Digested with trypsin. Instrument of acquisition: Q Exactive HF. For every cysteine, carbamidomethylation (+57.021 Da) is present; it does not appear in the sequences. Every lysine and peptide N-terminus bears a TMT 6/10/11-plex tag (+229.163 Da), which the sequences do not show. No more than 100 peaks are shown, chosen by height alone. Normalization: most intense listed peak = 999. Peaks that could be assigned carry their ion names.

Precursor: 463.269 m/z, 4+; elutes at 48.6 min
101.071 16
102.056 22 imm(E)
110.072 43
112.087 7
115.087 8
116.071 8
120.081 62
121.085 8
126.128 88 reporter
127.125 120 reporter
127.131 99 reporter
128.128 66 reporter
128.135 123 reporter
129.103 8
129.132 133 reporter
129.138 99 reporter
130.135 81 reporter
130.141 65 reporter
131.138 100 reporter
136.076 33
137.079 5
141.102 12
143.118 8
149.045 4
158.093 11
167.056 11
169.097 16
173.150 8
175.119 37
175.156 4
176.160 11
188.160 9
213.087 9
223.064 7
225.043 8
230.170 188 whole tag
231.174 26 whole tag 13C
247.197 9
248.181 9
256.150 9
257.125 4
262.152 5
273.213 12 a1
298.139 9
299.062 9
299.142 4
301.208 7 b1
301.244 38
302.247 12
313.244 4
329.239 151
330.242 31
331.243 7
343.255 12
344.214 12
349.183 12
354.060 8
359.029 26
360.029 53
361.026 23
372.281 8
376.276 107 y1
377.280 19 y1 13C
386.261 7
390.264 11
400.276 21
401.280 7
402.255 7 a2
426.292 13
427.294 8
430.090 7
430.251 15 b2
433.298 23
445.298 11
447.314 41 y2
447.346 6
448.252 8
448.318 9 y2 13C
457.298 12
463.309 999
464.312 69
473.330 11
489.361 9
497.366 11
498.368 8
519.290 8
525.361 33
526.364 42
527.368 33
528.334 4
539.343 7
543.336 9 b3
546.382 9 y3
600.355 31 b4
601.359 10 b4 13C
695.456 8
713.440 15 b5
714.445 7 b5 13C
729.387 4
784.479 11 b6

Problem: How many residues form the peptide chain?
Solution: Residue count: 15.

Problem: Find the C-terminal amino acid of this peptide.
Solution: Lysine (K).

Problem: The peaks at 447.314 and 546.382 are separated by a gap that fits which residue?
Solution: A difference of 99.068 is observed; it matches valine (V), residue mass 99.068.

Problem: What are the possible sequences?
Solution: AEIGIAM[Oxidation]GSGTAVAK
Confidence in the match: very high, 99%

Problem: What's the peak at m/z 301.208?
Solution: The identity of the m/z 301.208 peak is b1: the first residue (A), charge 1+.

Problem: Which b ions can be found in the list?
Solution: b1, b2, b3, b4, b5 and b6.

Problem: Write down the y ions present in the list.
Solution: y1, y2 and y3.

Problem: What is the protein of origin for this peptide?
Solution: Sarcoplasmic/endoplasmic reticulum calcium ATPase 1 (Atp2a1, Q8R429), residues 714 to 728; number of other genes with the same peptide: 1.